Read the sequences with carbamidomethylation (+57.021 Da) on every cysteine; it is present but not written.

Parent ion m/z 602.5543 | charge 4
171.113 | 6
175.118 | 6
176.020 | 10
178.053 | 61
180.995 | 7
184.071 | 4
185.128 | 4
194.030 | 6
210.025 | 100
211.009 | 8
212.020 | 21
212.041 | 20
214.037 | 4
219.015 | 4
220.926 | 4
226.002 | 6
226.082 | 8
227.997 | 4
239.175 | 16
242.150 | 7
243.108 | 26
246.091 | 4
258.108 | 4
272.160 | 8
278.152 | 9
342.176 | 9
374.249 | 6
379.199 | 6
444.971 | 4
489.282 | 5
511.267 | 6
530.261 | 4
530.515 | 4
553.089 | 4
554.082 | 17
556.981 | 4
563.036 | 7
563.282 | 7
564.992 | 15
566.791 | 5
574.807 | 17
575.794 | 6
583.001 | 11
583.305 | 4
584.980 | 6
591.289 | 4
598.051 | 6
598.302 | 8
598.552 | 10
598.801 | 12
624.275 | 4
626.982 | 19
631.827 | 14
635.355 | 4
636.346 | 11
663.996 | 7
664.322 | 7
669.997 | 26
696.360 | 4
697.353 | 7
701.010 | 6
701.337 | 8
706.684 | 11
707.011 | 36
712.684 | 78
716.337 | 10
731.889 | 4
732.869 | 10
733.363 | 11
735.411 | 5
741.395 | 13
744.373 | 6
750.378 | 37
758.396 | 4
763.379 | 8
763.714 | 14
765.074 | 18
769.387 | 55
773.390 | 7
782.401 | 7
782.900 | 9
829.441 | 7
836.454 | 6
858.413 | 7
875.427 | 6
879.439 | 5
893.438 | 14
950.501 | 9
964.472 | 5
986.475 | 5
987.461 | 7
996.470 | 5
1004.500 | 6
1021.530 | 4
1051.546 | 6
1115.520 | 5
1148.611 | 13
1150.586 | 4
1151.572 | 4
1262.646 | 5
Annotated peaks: y17+++ at 712.68, y19+++ at 769.39, y18+++ at 750.38, y16+++ at 670.00, y15+++ at 626.98, y7 at 893.44, precursor-NH3++++ 2nd isotope at 598.80, precursor-NH3++++ isotope at 598.55, y2 at 278.15, b3 at 272.16, precursor-NH3++++ at 598.30, y18++++ at 563.04, y18++++ isotope at 563.28, y9++ at 575.79, y8++ at 511.27, y3 at 379.20, y7-H2O at 875.43, precursor-H2O++++ at 598.05, y16++ at 1004.50, y4-H2O at 489.28, y9-H2O++ at 566.79, y14+++ at 583.31, y9 at 1150.59, y11++ at 696.36, y8 at 1021.53, y5 at 635.36, y12++ at 731.89
Peptide candidates:
1. TGIQEMREALQEKEEQKTMK	almost certain
Calculated mass: 2406.1883 Da
Share of listed intensity explained: 32%
Cleavages seen: 14 of 19
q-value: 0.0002
Stretches of unproven order: R7-E8, L10-Q11, Q16-K17, M19-K20

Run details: Organisms in this study: Homo sapiens and Mus musculus. Digestion was done with trypsin. The spectra were recorded on Q Exactive.